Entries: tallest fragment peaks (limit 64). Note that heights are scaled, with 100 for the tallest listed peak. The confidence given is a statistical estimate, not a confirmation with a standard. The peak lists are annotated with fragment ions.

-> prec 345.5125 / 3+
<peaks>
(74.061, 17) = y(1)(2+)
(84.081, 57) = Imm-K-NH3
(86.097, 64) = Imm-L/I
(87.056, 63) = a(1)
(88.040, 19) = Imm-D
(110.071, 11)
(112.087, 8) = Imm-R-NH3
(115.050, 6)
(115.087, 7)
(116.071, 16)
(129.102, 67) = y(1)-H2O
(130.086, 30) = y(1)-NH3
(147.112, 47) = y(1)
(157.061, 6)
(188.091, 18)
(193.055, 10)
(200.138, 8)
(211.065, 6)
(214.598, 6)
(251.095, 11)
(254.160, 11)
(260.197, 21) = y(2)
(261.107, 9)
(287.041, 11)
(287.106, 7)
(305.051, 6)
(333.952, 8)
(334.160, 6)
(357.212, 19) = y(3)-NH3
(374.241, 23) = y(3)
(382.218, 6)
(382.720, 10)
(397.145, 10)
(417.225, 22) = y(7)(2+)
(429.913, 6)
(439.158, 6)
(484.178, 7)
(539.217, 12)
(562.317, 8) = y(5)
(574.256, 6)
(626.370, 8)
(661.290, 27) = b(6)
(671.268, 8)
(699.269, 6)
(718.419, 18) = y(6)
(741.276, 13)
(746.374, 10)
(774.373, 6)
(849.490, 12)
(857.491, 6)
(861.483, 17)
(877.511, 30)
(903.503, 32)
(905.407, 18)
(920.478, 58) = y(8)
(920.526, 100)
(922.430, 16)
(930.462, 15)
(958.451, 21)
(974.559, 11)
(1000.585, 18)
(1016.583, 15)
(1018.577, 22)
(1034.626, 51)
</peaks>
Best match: NSDRSTNLK
Conf.: 99%
Alternatives: -
Mods: none | Explained intensity: 46% | Cleavages seen: 7 of 8 | Protein match: Scaffold attachment factor B1 (SAFB, Q15424) | Location: 506-514 | Neutral mass: 1033.516 Da | Residues the ladder does not order: S5-T6

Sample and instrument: Source organism: Homo sapiens. The sample: extract: MHC class I immunoprecipitated peptides. Measurement was carried out with no protease digestion. Instrument of acquisition: orbitrap.